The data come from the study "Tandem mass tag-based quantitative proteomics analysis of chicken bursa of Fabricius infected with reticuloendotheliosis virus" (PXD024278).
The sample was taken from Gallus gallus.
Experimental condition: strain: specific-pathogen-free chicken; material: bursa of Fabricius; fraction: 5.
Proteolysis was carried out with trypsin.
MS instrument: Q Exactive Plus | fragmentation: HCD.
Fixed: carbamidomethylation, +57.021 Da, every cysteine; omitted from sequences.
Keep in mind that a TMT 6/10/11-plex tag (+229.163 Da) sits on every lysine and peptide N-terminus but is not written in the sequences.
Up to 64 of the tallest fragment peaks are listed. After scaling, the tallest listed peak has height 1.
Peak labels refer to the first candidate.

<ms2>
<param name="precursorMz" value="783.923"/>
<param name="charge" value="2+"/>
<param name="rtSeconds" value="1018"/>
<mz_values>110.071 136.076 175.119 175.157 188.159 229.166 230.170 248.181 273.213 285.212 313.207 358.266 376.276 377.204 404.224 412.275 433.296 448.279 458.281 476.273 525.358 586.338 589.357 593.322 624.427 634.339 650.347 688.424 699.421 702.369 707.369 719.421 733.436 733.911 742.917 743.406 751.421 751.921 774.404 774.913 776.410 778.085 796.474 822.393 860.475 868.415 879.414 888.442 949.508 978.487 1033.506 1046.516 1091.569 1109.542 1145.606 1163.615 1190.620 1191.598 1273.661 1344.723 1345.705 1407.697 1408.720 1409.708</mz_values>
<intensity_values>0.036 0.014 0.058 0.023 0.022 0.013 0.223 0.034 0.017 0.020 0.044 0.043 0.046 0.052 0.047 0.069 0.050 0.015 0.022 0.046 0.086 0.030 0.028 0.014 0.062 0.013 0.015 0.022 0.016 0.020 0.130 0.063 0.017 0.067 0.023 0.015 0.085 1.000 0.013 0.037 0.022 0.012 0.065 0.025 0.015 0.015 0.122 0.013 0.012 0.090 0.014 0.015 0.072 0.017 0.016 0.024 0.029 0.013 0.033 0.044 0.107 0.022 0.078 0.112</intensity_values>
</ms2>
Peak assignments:
ion	m/z
y1 +K	376.276
y2 +G	433.296
y3 +C	593.322
y4 +G	650.347
y5 +G	707.369
y6 +D	822.393
y7 +G	879.414
y8 +V	978.487
y9 +I	1091.569
b1 +M[+15.9949]	377.204
b2 +V	476.273
b3 +I	589.357
b4 +V	688.424
b6 +GD	860.475
y1-H2O	358.266
b2-CH4SO	412.275
b3-CH4SO	525.358
b4-CH4SO	624.427
b6-CH4SO	796.474
a2	448.279
precursor-CH4SO²⁺	751.921
precursor-H2O²⁺	774.913
tag ion	230.170
Ranking: {"M[+15.9949]VIVGDGGCGK": "very strong, 99%"}
Modifications: oxidation on M1
Monoisotopic mass: 1565.8311 Da
Cleavages seen: 10 of 10
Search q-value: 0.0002
Observed mass: 1565.831 Da
Residues whose order the peaks leave open: none